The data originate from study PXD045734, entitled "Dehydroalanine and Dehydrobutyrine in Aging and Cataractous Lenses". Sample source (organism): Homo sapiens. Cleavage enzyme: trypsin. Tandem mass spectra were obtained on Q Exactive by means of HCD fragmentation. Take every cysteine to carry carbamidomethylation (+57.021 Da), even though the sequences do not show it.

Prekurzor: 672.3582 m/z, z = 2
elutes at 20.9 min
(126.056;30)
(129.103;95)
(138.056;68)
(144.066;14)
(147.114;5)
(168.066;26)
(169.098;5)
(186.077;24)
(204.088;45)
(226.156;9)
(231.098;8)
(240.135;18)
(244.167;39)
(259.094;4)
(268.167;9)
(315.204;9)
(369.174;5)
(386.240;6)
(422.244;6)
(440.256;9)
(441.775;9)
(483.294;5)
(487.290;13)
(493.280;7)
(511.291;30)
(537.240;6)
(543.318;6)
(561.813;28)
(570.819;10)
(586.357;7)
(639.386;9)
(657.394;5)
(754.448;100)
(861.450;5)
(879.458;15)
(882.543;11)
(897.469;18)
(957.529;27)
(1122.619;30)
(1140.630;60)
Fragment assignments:
* 147.11 = y1 +K
* 244.17 = y2 +P
* 315.20 = y3 +A
* 386.24 = y4 +A
* 487.29 = y5 +T
* 586.36 = y6 +V
* 657.39 = y7 +A
* 754.45 = y8 +P
* 882.54 = y9 +K
* 441.78 = y9++
* 259.09 = b2 +EE
* 897.47 = b9
* 129.10 = y1-H2O
* 226.16 = y2-H2O
* 639.39 = y7-H2O
* 369.17 = b3-H2O
* 879.46 = b9-H2O
* 231.10 = a2
* 138.06 = HexNAc fragment
* 144.07 = HexNAc fragment
* 168.07 = HexNAc-2H2O
* 186.08 = HexNAc-H2O
* 204.09 = HexNAc
* 570.82 = Y0++
* 1140.63 = Y0
* 169.10 = int PA
* 240.14 = int AAP
* 268.17 = int PAV
* 511.29 = int PAVTAA
Top candidate: EEKPAVT[+203.0794]AAPK
Probability: 90%
Modified residues: O-linked sugar of composition HexNAc1 on T7
Calculated monoisotopic mass: 1342.6980 Da
Precursor mass error: +2.9 ppm
Protein's organism: Homo sapiens
Observed mass: 1342.702 Da
Order taken from the database: none